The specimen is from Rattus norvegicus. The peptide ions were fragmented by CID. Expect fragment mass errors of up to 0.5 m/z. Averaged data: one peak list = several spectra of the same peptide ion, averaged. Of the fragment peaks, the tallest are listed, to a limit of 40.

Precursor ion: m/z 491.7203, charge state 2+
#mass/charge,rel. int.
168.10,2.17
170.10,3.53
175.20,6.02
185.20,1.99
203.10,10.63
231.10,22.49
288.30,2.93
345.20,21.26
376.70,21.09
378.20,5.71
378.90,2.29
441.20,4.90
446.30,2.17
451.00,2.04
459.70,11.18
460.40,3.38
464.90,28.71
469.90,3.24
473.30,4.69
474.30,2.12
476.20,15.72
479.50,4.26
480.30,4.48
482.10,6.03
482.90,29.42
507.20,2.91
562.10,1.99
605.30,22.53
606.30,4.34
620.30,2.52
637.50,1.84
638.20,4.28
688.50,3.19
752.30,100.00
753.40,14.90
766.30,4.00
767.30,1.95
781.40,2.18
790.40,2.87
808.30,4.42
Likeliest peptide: TEM(ox)EMGLR (0.99)
Modifications: oxidation on M3; Backbone bonds with an ion: 7 of 7
Assignments: {"y6": 752.30, "p-H2O++": 482.90, "y5": 605.30, "b2": 231.10, "y3": 345.20, "y6++": 376.70, "y4": 476.20, "y6 isotope": 753.40, "a2": 203.10, "y1": 175.20, "b3": 378.20, "y7++": 441.20, "b7": 808.30, "y5 isotope": 606.30, "b5": 638.20, "y2": 288.30, "b4": 507.20, "b7-H2O": 790.40, "b5-H2O": 620.30}